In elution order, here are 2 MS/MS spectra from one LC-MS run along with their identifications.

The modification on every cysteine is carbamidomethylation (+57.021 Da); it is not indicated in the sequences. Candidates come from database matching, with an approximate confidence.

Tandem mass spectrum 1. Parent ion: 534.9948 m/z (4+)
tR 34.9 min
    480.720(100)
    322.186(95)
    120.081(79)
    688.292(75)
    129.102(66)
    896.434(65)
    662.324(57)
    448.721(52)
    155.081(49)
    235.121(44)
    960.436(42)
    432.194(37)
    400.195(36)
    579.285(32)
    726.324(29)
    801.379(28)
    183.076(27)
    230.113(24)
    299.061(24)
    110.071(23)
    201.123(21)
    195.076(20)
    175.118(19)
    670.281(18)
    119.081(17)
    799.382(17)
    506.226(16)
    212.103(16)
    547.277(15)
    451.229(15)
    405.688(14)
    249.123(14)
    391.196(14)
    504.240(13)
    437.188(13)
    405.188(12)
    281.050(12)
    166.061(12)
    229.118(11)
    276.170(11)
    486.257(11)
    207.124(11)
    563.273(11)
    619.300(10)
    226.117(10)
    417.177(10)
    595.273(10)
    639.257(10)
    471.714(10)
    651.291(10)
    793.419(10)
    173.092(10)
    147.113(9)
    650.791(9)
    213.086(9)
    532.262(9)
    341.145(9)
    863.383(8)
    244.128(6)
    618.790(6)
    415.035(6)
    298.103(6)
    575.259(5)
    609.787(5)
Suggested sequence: EADFKDLETQPHM(ox)QEFR 99%
Fragment ions: 480.720 y7²⁺ | 322.186 y2 | 120.081 imm F | 688.292 b6-H2O | 896.434 y7-CH4SO | 662.324 y5-CH4SO | 448.721 y7-CH4SO²⁺ | 235.121 internal-PH | 960.436 y7 | 432.194 y6²⁺ | 400.195 y6-CH4SO²⁺ | 579.285 y4 | 726.324 y5 | 801.379 b7-H2O | 183.076 b2-H2O | 230.113 internal-TQ | 110.071 imm H | 201.123 internal-DL-CO | 175.118 y1 | 799.382 y6-CH4SO | 506.226 internal-DFKD | 212.103 internal-TQ-H2O | 451.229 y3 | 391.196 internal-DFK | 229.118 internal-DL | 276.170 internal-FK | 486.257 internal-KDLE | 207.124 internal-PH-CO | 563.273 y9-CH4SO²⁺ | 226.117 y3²⁺ | 595.273 y9²⁺ | 639.257 internal-PHM(ox)QE | 471.714 y7-H2O²⁺ | 651.291 y10-H2O²⁺+i | 173.092 a2 | 650.791 y10-H2O²⁺ | 863.383 y6 | 244.128 internal-KD | 298.103 b3-H2O

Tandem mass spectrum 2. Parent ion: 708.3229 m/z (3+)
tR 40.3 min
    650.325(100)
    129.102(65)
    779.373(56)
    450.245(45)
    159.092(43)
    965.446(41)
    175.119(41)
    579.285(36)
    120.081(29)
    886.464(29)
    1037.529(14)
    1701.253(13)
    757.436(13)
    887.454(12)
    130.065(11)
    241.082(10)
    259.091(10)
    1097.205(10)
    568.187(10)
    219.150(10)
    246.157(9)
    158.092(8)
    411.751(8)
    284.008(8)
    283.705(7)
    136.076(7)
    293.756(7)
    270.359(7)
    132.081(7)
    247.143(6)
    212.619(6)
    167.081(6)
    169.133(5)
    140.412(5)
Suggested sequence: EMKPPTSQEEWEAEFQR at M+1 90%
Fragment ions: 650.325 y5 | 779.373 y6 | 450.245 y3 | 159.092 imm W | 965.446 y7 | 175.119 y1 | 579.285 y4 | 120.081 imm F | 241.082 internal-EE-H2O | 259.091 internal-EE | 158.092 y1-NH3

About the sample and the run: organism=Homo sapiens. The digest was prepared with trypsin. Fragmentation = HCD.